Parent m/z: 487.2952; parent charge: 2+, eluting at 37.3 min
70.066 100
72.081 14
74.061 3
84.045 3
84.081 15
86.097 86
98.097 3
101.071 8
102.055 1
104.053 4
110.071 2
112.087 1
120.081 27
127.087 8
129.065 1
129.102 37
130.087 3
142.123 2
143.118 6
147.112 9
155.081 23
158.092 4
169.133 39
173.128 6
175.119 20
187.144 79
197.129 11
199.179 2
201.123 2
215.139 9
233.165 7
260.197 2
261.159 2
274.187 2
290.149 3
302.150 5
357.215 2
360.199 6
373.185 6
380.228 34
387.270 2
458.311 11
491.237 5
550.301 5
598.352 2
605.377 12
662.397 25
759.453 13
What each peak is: 175.12: y1+ +R, 274.19: y2+ +V, 387.27: y3+ +L, 458.31: y4+ +A, 605.38: y5+ +F, 662.40: y6+ +G, 759.45: y7+ +P, 380.23: y7++, 215.14: b2+ +TI, 158.09: y1-NH3+, 197.13: b2-H2O+, 74.06: a1+, 187.14: a2+, 127.09: int. PG-CO, 155.08: int. PG, 302.15: int. PGF, 373.19: int. PGFA, 70.07: immonium P, 72.08: immonium V, 86.10: immonium L/I, 112.09: immonium R-NH3, 120.08: immonium F
Candidates, best first:
  TIPGFALVR | 99%
Mods: none; Theoretical neutral mass: 972.5757 Da; Share of listed intensity explained: 74%; Neutral mass: 972.576 Da; Residues the ladder does not order: T1-I2

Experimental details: Protease: trypsin. Measurements were performed with Q Exactive as the instrument.